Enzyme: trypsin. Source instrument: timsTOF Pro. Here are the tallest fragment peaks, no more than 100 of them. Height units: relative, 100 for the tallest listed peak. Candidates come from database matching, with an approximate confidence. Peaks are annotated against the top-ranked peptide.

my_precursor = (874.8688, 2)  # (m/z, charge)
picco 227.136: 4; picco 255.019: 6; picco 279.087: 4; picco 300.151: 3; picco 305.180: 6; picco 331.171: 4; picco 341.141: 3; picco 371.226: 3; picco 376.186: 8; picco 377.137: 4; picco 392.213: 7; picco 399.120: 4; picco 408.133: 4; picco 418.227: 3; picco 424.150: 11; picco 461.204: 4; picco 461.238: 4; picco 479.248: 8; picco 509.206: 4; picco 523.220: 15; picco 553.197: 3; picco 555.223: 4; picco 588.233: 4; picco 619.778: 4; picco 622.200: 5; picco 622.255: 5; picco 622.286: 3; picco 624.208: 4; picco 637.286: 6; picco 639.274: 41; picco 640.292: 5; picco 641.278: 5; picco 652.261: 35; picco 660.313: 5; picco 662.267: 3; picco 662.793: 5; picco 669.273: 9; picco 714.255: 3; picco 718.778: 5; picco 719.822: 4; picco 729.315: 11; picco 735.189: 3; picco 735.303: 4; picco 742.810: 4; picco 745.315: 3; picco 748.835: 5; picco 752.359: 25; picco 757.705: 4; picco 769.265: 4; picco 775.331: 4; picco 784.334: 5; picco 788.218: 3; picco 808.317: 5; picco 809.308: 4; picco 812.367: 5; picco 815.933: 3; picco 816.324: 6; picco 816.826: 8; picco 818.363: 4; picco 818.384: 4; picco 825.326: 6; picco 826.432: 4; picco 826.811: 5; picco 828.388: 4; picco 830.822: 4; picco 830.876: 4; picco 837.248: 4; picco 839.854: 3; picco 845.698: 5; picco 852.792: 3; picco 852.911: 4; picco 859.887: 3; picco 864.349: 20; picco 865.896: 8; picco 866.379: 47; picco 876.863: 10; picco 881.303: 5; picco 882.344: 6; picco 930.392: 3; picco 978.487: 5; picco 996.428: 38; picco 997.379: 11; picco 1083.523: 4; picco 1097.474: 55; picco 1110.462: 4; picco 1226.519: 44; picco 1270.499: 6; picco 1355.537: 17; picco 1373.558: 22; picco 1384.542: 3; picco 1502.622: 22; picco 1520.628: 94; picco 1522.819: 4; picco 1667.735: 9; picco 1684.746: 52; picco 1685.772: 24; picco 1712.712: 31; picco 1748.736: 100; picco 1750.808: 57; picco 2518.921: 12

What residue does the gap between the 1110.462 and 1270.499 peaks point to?
The gap equals 160.037 and corresponds to cysteine (C) with carbamidomethylation, which has a residue mass of 160.031.

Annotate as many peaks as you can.
305.180: y3 +ASK; 392.213: y4 +S; 479.248: y5 +S; 639.274: y6 +C(+57.02); 752.359: y7 +I; 996.428: y9 +ED; 1097.474: y10 +T; 1226.519: y11 +E; 1373.558: y12 +M(+15.99); 1520.628: y13 +F; 376.186: b3 +VEF; 523.220: b4 +M(+15.99); 652.261: b5 +E; 882.344: b7 +TE; 997.379: b8 +D; 1110.462: b9 +I; 1270.499: b10 +C(+57.02); 461.238: y5-H2O; 1355.537: y12-H2O; 1502.622: y13-H2O; 816.324: y14-H2O 2+; 816.826: y14-NH3 2+; 735.303: b6-H2O; 864.349: b7-H2O; 1748.736: parent; 424.150: EFM(+15.99) internal; 553.197: EFM(+15.99)E internal

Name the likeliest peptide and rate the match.
VEFM(+15.99)ETEDIC(+57.02)SSASK
Assignment confidence: firm, 99%